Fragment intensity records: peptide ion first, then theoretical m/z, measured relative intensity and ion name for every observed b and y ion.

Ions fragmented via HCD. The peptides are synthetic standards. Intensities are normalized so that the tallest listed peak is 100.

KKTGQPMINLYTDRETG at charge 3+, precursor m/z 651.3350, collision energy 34
129.102 38 b2++
177.087 5 y2
257.197 9 b2
320.692 11 b6++
339.656 2 y6++
358.245 2 b3
386.213 19 b7++
421.188 2 y7++
442.755 10 b8++
462.231 28 y4
499.776 16 b9++
543.325 24 b5
556.318 8 b10++
577.258 24 y5
637.850 2 b11++
678.305 97 y6
705.340 2 y12++
771.418 26 b7
841.369 100 y7
884.502 11 b8
954.453 26 y8
998.545 11 b9
1068.496 34 y9
1111.629 5 b10
1181.580 7 y10

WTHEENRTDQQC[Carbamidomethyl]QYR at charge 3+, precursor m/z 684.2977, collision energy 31
175.119 6 y1
288.134 8 b2
338.182 2 y2
425.193 5 b3
441.698 8 y6++
554.236 2 b4
585.252 5 b9++
626.271 3 y4
627.786 3 y9++
649.281 2 b10++
683.278 3 b5
749.329 29 y11++
754.330 3 y5
813.850 77 y12++
882.389 100 y6
932.903 29 y14++
1098.463 2 y8

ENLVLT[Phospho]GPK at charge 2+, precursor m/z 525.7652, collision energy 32
147.113 9 y1
244.093 88 b2
244.166 26 y2
301.187 58 y3
347.680 5 y6++
357.177 30 b3
404.222 3 y7++
456.245 4 b4
482.201 21 y4
595.285 85 y5
694.354 100 y6
807.438 50 y7
921.481 6 y8

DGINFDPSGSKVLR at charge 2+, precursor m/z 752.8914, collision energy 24
175.119 4 y1
286.140 12 b3
400.183 12 b4
422.256 4 y8++
547.251 12 b5
553.304 4 y10++
610.325 32 y11++
662.278 28 b6
666.867 8 y12++
695.378 28 y13++
843.505 100 y8
958.532 36 y9
1105.600 16 y10
1219.643 12 y11

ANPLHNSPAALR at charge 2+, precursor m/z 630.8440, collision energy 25
175.119 3 y1
186.087 6 b2
283.140 9 b3
396.224 5 b4
433.236 17 y8++
527.330 4 y5
533.283 8 b5
538.304 100 y10++
595.325 5 y11++
614.362 7 y6
647.326 4 b6
728.405 18 y7
734.358 2 b7
865.464 25 y8
978.548 4 y9
1075.601 7 y10
1086.569 2 b11

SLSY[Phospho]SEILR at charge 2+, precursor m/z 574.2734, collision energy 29
175.119 9 y1
201.123 20 b2
288.155 3 b3
288.203 7 y2
401.287 5 y3
474.215 28 y7++
530.330 4 y4
530.757 10 y8++
617.362 21 y5
860.391 18 y6
947.423 100 y7

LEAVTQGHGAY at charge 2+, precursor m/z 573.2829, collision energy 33
182.081 12 y1
243.134 100 b2
314.171 54 b3
367.167 4 y7++
413.239 3 b4
447.199 21 y4
504.220 27 y5
632.279 8 y6
733.326 58 y7
832.395 23 y8
903.432 64 y9
964.485 2 b10
1032.474 14 y10

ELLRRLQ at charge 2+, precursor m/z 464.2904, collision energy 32
147.076 32 y1
243.134 24 b2
260.160 11 y2
334.714 67 b5++
343.227 8 y5++
391.256 58 b6++
399.769 62 y6++
416.262 24 y3
512.319 7 b4
668.420 100 b5
781.504 15 b6

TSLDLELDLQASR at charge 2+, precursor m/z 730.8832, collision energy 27
175.119 5 y1
189.087 22 b2
262.151 12 y2
302.171 4 b3
333.188 21 y3
417.198 38 b4
461.247 20 y4
522.788 4 y9++
530.282 13 b5
574.331 23 y5
636.843 8 y11++
659.325 15 b6
689.358 57 y6
772.409 6 b7
802.442 86 y7
887.436 5 b8
931.484 100 y8
1000.520 3 b9
1044.568 41 y9
1128.578 1 b10
1159.595 52 y10
1199.615 1 b11
1272.679 13 y11